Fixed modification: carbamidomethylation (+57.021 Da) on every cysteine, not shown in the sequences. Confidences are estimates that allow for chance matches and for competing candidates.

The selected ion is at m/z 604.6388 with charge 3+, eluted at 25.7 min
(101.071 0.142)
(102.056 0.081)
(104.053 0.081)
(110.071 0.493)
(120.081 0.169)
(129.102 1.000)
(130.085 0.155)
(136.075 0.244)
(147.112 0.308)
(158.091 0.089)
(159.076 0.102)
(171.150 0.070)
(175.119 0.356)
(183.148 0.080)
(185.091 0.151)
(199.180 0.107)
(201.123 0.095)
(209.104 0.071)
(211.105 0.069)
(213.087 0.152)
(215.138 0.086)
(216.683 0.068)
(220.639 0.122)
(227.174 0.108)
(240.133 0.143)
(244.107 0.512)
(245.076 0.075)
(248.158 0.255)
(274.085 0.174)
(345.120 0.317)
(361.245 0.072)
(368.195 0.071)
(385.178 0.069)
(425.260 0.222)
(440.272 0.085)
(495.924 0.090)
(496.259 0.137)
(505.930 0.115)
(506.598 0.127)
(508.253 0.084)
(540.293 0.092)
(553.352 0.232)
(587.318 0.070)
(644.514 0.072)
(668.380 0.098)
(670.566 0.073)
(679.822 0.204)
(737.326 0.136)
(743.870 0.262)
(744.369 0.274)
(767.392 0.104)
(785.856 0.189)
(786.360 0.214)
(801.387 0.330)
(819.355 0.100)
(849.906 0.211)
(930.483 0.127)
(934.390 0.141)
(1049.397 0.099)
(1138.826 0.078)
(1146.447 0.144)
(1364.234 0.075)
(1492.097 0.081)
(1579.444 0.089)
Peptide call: IPDGERVDFDDIHRK
Estimated confidence: confident
Runners-up: none
Modifications: none
Elemental formula: C78H122N24O26
Error: -0.9 ppm
Backbone bonds with an ion: 9 of 14
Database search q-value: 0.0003
Protein match: Troponin T, cardiac muscle (Tnnt2, P50752)
Position in protein: 92-106
Protein's organism: Mus musculus
Observed mass: 1810.895 Da
Stretches of unproven order: G4-V7, F9-D10, H13-R14
Fragment matches:
- 102.06: E immonium
- 110.07: H immonium
- 120.08: F immonium
- 129.10: y1-H2O
- 130.09: y1-NH3
- 147.11: y1
- 183.15: a2
- 220.64: y3 2+
- 440.27: y3
- 553.35: y4
- 668.38: y5
- 743.87: y12 2+
- 744.37: y12 2+ isotope
- 767.39: b7
- 801.39: y13 2+
- 849.91: y14 2+
- 930.48: y7

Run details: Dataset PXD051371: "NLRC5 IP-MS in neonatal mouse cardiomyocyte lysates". The sample was obtained from Mus musculus. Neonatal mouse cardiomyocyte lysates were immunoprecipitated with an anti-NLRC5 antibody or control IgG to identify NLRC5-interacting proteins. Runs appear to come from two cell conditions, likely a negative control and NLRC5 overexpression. The proteins underwent trypsin digestion. MS/MS on Q Exactive HF, fragmentation by HCD.